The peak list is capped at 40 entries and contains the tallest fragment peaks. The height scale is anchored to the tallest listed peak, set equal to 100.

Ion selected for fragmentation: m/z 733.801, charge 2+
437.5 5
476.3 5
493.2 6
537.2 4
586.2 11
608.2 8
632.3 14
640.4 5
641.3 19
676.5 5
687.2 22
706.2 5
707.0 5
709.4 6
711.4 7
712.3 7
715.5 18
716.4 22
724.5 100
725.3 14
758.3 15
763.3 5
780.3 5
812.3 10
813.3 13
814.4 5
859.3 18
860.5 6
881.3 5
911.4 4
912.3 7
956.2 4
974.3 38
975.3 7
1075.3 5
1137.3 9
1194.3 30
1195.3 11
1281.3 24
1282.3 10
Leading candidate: NASGYDTATC(mmts)YVR
Reliability: 0.90
Other possibilities: -
Modified residues: methylthio (MMTS) blocking on C10
Formula: C60H91N17O22S2
Monoisotopic mass: 1465.5966 Da
Share of listed intensity explained: 73%
Cleavages seen: 8 of 12
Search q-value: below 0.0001
Taxon: Bemisia tabaci
Precursor neutral mass: 1465.587 Da
What each peak is:
476.3  b5-NH3
493.2  b5
586.2  y4
608.2  b6
632.3  y11-H2O^2
641.3  y11^2
687.2  y5
709.4  b7
724.5  prec-H2O^2
758.3  y6
763.3  b8-NH3
780.3  b8
859.3  y7
860.5  y7 isotope
881.3  b9
956.2  y8-H2O
974.3  y8
975.3  y8 isotope
1137.3  y9
1194.3  y10
1195.3  y10 isotope
1281.3  y11
1282.3  y11 isotope

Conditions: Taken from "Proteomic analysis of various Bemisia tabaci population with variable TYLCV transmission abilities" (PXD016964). Organism(s): Bemisia tabaci. Sample conditions: material: whole adult insects; medium: cotton seedlings. Digestion enzyme: trypsin. Instrument = LTQ Orbitrap Velos. Expect fragment mass errors of up to 0.5 m/z.